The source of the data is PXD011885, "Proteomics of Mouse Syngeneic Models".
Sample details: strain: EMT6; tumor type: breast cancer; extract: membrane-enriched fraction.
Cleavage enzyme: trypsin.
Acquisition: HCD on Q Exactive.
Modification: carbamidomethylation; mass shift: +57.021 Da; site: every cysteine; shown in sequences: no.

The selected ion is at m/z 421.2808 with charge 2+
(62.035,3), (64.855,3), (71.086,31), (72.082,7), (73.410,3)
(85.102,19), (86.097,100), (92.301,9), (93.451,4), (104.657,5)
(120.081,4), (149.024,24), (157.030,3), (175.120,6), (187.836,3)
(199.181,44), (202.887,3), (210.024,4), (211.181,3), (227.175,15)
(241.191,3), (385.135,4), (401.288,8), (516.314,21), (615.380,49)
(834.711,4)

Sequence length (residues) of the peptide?
Number of residues: 7.

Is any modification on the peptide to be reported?
No, there is none to report.

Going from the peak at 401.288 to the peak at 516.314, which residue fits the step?
That is a gap of 115.026, so it matches aspartate (D) (residue mass 115.027).

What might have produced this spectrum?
{"LLVDLIR": "strong"}

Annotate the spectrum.
mz,ion
72.082,immonium V
86.097,immonium L/I
175.120,y1
199.181,a2
227.175,b2
401.288,y3
516.314,y4
615.380,y5